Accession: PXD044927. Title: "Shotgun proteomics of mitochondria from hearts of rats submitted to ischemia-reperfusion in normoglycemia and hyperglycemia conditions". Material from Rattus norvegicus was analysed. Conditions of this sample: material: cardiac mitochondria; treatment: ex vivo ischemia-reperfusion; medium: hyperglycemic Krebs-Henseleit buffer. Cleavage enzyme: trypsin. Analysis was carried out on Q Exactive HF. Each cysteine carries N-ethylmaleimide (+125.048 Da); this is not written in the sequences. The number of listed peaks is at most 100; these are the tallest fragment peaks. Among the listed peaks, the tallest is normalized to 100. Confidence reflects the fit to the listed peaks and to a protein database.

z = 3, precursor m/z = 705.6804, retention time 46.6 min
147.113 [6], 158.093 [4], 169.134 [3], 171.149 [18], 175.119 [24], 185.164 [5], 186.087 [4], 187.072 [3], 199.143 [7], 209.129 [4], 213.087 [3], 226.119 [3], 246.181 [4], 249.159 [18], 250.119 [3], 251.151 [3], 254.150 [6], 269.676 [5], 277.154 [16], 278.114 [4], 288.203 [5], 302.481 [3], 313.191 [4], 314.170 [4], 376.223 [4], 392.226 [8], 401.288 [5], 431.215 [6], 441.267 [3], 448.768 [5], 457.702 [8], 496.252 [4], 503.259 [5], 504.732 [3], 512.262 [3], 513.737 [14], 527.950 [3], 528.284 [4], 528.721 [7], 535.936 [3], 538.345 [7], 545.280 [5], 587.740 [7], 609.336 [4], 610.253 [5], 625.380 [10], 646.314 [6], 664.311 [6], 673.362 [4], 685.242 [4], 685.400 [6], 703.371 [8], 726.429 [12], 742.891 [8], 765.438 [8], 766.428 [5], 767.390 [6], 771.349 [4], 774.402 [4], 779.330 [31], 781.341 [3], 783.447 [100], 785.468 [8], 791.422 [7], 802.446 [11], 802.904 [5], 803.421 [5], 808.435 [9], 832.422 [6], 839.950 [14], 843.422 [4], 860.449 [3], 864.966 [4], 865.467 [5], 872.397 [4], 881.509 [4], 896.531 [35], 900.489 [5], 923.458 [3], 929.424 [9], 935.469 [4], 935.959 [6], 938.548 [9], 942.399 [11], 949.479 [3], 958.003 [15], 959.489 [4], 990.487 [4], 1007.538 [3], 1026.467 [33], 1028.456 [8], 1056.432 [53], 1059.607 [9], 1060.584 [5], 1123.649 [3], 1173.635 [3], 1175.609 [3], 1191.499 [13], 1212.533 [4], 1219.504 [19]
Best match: AGSRYEN(+0.98)YNYLGTSHLLR
P(correct): 98%
Also possible: none close
Precursor error: +0.6 ppm; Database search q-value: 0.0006; Protein match: Cytochrome b-c1 complex subunit 2, mitochondrial (Uqcrc2, P32551); Location: 66-83; Protein's organism: Rattus norvegicus
Peak labels: y1-NH3 (158.09), y1 (175.12), internal YL-CO (249.16), internal YN-CO (250.12), internal HL (251.15), y4++ (269.68), internal YL (277.15), internal YN (278.11), y2 (288.20), y5++ (313.19), y7++ (392.23), y3 (401.29), y8++ (448.77), b9++ (528.72), y4 (538.35), b10++ (610.25), y5 (625.38), b6 (664.31), y6 (726.43), y7-H2O (765.44), y7-NH3 (766.43), b7 (779.33), y7 (783.45), y8 (896.53), b8 (942.40), b9 (1056.43), y9 (1059.61), y10 (1173.64), a10 (1191.50), b10 (1219.50)